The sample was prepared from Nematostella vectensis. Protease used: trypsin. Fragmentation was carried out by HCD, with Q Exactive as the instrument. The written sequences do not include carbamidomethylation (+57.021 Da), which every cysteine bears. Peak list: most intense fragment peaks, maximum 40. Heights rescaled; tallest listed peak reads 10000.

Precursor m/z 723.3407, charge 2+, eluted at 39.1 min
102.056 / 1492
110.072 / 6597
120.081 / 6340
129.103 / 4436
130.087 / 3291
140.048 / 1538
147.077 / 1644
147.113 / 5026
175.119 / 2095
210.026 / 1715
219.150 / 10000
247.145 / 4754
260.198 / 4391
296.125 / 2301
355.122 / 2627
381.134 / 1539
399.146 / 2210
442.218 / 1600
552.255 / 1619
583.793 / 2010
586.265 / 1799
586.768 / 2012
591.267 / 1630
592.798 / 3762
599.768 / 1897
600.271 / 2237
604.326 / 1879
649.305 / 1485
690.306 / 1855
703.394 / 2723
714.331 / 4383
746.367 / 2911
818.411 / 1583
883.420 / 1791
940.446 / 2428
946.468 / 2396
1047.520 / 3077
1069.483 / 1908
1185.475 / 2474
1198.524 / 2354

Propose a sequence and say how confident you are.
CTHTQDVGVICR
Confidence: 99%

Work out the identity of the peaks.
imm. H 110.07; p-H2O^2 714.33; y10^2 592.80; y9 1047.52; y6 703.39; y8 946.47; b3 399.15; y1 175.12; y10-H2O^2 583.79; y5 604.33; y7 818.41; b3-H2O 381.13